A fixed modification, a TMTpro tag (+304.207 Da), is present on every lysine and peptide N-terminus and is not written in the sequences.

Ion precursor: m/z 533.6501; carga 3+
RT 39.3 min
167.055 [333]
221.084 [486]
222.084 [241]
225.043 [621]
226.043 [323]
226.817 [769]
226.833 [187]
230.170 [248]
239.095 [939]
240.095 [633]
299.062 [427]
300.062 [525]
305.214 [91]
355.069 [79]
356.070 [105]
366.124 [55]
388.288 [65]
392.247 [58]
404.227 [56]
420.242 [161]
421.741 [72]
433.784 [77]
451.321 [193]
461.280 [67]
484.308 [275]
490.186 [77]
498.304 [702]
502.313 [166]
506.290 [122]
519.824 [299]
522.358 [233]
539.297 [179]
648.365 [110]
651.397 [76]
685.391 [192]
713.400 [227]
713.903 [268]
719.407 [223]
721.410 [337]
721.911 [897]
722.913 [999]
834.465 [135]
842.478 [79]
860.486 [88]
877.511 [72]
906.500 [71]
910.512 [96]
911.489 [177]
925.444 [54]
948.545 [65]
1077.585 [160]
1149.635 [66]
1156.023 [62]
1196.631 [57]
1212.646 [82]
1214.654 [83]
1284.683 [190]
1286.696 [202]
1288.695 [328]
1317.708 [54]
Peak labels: [(451.321, "y1+ +K"), (522.358, "y2+ +A"), (651.397, "y3+ +E"), (910.512, "y6+ +TSA"), (877.511, "b5+"), (948.545, "b6+ +A"), (1077.585, "b7+ +E"), (539.297, "b7++"), (860.486, "b5-NH3+"), (305.214, "cleaved tag")]
First choice: LRDTSAEAK
Certainty: strong, 90%
Alternative assignments: none in contention
PTMs: only the fixed ones; Molecular formula: C56[13C]14H121N15[15N]4O22; Theoretical neutral mass: 1597.9285 Da; Mass error: +0.0 ppm

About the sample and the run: enzyme=trypsin. Which instrument? Orbitrap Fusion Lumos.